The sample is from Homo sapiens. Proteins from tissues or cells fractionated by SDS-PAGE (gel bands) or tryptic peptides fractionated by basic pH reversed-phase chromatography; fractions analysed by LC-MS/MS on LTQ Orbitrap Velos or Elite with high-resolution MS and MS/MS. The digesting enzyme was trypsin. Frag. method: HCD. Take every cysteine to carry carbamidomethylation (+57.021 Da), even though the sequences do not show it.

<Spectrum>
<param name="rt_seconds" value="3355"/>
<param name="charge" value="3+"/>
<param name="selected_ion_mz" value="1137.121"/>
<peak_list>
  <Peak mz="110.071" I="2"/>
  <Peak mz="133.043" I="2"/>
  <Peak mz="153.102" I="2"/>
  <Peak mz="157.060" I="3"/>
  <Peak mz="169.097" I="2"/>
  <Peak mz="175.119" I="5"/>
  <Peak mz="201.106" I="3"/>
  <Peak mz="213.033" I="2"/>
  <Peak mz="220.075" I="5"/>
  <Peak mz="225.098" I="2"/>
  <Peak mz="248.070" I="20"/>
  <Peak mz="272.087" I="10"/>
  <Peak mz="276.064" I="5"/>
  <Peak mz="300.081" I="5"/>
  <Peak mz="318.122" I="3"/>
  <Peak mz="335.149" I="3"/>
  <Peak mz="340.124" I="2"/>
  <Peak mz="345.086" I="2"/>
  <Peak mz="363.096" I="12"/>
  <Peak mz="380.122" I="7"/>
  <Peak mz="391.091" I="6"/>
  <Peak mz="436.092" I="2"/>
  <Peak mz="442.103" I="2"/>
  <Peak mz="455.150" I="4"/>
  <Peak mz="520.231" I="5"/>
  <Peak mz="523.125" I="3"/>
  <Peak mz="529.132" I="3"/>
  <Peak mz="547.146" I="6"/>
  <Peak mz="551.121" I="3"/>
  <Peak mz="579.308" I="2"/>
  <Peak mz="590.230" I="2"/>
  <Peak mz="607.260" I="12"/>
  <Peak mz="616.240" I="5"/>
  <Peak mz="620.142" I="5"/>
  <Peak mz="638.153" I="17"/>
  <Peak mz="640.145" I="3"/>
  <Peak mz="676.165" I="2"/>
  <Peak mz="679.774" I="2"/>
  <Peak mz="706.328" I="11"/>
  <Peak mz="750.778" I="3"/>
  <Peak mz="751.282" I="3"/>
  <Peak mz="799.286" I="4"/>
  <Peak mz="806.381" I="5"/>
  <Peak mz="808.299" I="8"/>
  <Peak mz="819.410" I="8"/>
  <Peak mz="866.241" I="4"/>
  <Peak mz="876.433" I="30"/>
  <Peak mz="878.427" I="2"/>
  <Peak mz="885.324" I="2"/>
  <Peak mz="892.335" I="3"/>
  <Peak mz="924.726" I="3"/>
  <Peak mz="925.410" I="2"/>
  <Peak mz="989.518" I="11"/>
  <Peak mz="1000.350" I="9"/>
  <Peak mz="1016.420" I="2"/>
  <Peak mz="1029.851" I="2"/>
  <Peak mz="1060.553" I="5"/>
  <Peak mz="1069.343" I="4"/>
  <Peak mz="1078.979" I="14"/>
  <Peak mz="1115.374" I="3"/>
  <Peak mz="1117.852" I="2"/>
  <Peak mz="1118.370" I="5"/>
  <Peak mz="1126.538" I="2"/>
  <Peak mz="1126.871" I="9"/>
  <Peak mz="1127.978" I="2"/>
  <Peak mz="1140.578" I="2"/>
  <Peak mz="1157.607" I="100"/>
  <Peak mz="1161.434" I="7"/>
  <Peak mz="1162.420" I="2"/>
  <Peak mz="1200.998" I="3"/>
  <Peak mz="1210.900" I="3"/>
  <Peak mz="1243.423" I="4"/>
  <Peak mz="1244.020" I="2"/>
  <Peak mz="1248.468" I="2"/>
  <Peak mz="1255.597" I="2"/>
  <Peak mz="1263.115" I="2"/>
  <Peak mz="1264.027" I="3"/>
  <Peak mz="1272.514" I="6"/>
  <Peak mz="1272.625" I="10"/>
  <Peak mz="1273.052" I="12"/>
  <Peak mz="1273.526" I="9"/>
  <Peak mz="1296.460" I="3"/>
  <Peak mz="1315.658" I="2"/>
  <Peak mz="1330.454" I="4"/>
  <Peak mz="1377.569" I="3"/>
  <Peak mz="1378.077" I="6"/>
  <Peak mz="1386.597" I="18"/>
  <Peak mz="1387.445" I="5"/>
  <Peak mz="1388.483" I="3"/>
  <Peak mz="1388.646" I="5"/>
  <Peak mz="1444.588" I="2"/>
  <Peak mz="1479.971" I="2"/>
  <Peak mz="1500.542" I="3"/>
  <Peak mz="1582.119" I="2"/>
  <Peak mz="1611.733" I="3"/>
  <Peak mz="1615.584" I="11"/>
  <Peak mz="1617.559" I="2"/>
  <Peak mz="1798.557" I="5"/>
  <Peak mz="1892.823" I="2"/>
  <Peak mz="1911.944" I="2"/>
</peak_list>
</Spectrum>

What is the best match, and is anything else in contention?
SCDCDPMGSQDGGRCDSHDDPALGLVSGQCR
Estimated confidence: confident
Also possible: n/a

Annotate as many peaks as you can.
110.071 (imm. H), 133.043 (imm. C(cam)), 169.097 (int(PA)), 175.119 (y1), 220.075 (a2), 225.098 (int(SH)), 248.070 (b2), 276.064 (int(CD)), 318.122 (y2-NH3), 335.149 (y2), 340.124 (int(DSH)), 345.086 (b3-H2O), 363.096 (b3), 391.091 (int(DCD)), 436.092 (int(CDC)), 455.150 (int(DSHD)), 520.231 (y4), 523.125 (b4), 551.121 (int(CDCD)), 579.308 (y11 2+), 590.230 (y5-NH3), 607.260 (y5), 616.240 (int(PMGSQD)), 620.142 (b5-H2O), 638.153 (b5), 706.328 (y6), 806.381 (y15 2+), 819.410 (y7), 866.241 (b7), 876.433 (y8), 989.518 (y9), 1016.420 (y28 3+), 1060.553 (y10), 1069.343 (b19 2+), 1078.979 (y20 2+), 1117.852 (b20-H2O 2+), 1126.871 (b20 2+), 1127.978 (y21-NH3 2+), 1140.578 (y11-NH3), 1157.607 (y11), 1210.900 (b22 2+), 1255.597 (y12-NH3), 1264.027 (y24-NH3 2+), 1272.625 (y12), 1378.077 (y26-NH3 2+), 1386.597 (y26 2+), 1611.733 (y15)